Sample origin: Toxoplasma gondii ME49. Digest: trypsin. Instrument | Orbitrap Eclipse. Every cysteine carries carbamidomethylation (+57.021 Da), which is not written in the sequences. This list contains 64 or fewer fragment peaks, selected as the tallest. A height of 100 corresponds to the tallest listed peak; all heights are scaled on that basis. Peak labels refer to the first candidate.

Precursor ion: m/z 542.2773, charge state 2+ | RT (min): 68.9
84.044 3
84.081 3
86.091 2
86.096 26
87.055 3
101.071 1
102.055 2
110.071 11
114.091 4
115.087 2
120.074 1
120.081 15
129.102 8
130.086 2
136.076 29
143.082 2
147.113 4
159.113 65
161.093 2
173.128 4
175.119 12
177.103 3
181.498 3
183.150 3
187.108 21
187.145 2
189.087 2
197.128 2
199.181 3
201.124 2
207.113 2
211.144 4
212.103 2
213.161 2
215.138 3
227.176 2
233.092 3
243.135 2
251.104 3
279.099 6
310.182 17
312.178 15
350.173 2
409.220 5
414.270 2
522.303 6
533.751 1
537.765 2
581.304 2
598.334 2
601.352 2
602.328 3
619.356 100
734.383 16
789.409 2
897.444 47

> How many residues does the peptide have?
A total of 9 residues.

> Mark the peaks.
y1 +R (175.119); y3 +FS (409.220); y4 +L (522.303); y5 +P (619.356); y5(2+) (310.182); y6 +D (734.383); y7 +Y (897.444); b2 +SV (187.108); b3 +Y (350.173); y5-H2O (601.352); y5-NH3 (602.328); a2 (159.113); int PL-CO (183.150); int PL (211.144); int YD-CO (251.104); int YD (279.099); immonium L/I (86.096); immonium F (120.081); immonium Y (136.076)

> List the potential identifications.
SVYDPLFSR (0.99)

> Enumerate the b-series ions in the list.
b2 and b3.

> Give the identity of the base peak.
The ion y5 accounts for m/z 619.356: the last 5 residues (PLFSR), charge 1+.

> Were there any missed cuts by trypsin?
None were missed.